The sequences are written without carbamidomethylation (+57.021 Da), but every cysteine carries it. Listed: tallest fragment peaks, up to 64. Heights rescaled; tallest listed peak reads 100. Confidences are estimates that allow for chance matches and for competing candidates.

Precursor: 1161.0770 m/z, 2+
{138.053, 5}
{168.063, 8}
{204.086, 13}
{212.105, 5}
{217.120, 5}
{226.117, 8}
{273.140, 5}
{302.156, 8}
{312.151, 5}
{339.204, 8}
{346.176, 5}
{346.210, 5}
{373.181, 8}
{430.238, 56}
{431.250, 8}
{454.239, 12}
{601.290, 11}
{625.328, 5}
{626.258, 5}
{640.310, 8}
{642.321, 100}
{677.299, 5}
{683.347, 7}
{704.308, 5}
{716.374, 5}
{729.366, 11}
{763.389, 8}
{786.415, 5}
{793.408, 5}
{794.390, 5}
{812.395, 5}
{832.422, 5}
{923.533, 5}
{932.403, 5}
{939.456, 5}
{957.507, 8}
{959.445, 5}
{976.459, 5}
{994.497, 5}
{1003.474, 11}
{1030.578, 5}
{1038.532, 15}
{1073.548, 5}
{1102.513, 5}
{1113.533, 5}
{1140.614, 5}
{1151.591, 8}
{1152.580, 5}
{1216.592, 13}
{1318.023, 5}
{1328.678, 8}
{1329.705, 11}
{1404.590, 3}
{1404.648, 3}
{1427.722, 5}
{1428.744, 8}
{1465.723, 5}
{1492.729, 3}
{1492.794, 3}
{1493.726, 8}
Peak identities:
* 430.238 = y4
* 642.321 = y6
* 1102.513 = y10
* 1328.678 = y12
* 832.422 = y15^2+
* 373.181 = b4
* 601.290 = b6
* 729.366 = b8
* 1465.723 = b14
* 1151.591 = y11-CH4SO
* 640.310 = b7-H2O
* 812.395 = b9-H2O
* 1152.580 = prec-NH3^2+
* 226.117 = PGA internal
* 312.151 = VDP internal
* 346.176 = VM[Oxidation]V internal
Candidate sequences: {"FPGALDGATYILVM[Oxidation]VDPDAPSR": "high, 90%"}
Mods: oxidation on M14 | Precursor error: -0.6 ppm | Intensity explained: 47% | Cleavages seen: 9 of 21 | Protein: Phosphatidylethanolamine binding protein 4 (PEBP4, A0A4X1VEI0) | Protein's organism: Sus scrofa | Precursor neutral mass: 2320.139 Da | Residues whose order the peaks leave open: F1-A4, L5-D6, T9-Y10, V13-M14, V15-D16, P17-D18, A19-R22

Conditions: The sample analysed here came from Sus scrofa domesticus. Sample conditions: material: spermatozoa. Enzyme used for proteolysis: trypsin. Mass spectrometer used: TripleTOF 5600.